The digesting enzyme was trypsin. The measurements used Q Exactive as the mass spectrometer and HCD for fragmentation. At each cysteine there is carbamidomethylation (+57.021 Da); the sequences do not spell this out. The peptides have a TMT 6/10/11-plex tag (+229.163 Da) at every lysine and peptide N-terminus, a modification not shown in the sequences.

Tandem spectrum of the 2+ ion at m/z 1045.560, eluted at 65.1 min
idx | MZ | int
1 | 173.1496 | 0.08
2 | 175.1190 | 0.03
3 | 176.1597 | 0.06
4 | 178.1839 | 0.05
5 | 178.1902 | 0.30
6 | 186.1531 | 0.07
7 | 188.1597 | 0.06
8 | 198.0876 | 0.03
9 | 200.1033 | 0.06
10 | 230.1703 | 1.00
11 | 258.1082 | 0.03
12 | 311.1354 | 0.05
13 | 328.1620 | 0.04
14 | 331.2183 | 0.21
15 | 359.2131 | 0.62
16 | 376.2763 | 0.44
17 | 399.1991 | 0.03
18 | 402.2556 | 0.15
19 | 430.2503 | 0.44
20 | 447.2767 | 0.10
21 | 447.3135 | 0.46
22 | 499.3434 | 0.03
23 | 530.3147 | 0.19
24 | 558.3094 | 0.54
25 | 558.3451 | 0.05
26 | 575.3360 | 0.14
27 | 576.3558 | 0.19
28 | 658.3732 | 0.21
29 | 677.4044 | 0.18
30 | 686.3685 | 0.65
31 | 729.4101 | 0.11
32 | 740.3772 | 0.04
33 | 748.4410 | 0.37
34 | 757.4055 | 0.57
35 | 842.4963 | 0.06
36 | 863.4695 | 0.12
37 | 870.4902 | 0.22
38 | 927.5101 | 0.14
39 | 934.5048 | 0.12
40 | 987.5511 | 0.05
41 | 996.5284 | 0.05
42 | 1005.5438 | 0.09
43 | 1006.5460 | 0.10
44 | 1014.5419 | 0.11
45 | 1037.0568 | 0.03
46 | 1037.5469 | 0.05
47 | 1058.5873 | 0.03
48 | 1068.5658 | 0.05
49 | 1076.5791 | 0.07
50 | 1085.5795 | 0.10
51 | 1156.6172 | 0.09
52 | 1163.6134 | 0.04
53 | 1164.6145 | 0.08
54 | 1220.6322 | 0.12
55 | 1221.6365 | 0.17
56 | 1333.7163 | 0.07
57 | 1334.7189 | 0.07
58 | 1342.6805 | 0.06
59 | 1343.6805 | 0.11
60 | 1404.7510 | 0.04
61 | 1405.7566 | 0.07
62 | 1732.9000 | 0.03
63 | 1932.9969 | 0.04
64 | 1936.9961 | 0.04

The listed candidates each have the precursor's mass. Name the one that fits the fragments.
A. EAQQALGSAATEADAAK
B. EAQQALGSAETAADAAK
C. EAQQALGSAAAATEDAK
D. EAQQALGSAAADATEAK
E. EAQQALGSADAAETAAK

Option D, EAQQALGSAAADATEAK.

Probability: 0.99
Peak labels:
int(AQ)	200.1033
whole tag	230.1703
int(AAD)	258.1082
int(AQQ)	328.1620
a1	331.2183
b1	359.2131
y1	376.2763
int(AQQA)	399.1991
a2	402.2556
b2	430.2503
y2	447.3135
a3	530.3147
b3	558.3094
y3-H2O	558.3451
y3	576.3558
a4	658.3732
y4	677.4044
b4	686.3685
a5	729.4101
b5-NH3	740.3772
y5	748.4410
b5	757.4055
a6	842.4963
y6	863.4695
b6	870.4902
b7	927.5101
y7	934.5048
b8-H2O	996.5284
y8	1005.5438
y8+i	1006.5460
b8	1014.5419
p-NH3(2+)	1037.0568
y9	1076.5791
b9	1085.5795
b10	1156.6172
y10	1163.6134
y11	1220.6322
y11+i	1221.6365
y12	1333.7163
y12+i	1334.7189
b12	1342.6805
y13	1404.7510